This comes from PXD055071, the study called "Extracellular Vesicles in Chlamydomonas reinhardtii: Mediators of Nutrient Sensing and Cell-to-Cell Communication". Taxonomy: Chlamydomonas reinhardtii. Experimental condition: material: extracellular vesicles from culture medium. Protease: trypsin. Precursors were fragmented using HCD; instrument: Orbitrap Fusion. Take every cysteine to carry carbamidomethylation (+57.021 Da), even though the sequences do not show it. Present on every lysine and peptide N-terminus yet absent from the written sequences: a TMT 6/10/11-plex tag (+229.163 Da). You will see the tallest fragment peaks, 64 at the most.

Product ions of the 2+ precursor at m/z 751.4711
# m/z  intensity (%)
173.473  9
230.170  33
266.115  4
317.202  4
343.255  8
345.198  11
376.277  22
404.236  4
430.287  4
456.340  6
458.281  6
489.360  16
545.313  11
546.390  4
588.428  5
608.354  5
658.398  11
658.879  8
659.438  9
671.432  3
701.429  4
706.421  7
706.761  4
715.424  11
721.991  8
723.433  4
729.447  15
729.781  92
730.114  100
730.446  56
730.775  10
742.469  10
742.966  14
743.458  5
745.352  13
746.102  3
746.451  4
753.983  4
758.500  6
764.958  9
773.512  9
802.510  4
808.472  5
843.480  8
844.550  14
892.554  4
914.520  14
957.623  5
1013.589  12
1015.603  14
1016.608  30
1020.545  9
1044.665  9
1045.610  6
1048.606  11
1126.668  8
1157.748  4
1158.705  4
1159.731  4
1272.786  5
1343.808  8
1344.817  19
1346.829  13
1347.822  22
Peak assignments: [(376.277, "y1 +K"), (489.360, "y2 +L"), (588.428, "y3 +V"), (773.512, "y5 +NA"), (844.550, "y6 +A"), (957.623, "y7 +I"), (1044.665, "y8 +S"), (1157.748, "y9 +L"), (345.198, "b1 +D"), (458.281, "b2 +L"), (545.313, "b3 +S"), (658.398, "b4 +I"), (729.447, "b5 +A"), (843.480, "b6 +N"), (914.520, "b7 +A"), (1013.589, "b8 +V"), (1126.668, "b9 +L"), (317.202, "a1"), (430.287, "a2"), (742.469, "parent-H2O++"), (742.966, "parent-NH3++"), (230.170, "intact tag")]
First choice: DLSIANAVLK
Match probability: 99%
Mods: only the fixed ones
Precursor mass error: -0.3 ppm
Matched intensity: 31%
Backbone bonds with an ion: 9 of 9
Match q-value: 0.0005
Protein: FAS1 domain-containing protein (CHLRE_06g278170v5, A0A2K3DP33)
Residues: 65-74